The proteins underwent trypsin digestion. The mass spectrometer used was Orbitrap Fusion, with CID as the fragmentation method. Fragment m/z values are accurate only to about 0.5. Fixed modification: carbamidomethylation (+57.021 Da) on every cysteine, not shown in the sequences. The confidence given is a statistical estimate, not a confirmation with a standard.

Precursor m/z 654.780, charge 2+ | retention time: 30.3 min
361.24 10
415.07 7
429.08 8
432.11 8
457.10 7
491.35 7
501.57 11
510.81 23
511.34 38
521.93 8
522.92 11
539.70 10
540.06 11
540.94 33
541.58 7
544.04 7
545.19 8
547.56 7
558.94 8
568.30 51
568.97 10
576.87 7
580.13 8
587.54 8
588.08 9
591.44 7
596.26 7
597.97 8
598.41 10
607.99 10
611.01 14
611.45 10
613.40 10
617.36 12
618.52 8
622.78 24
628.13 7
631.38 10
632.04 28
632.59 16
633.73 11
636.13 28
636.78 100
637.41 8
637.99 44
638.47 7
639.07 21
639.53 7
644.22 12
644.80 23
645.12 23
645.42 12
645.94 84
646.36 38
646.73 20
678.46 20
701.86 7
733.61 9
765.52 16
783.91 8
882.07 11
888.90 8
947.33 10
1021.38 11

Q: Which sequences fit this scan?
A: (ac)-MDPASSSSSNQR 95%

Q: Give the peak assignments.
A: 591.44 y5 | 678.46 y6 +S | 765.52 y7 +S | 510.81 y10^2 +PAS | 568.30 y11^2 +D | 457.10 b4 | 544.04 b5 +S | 631.38 b6 +S | 429.08 a4 | 645.94 p-H2O^2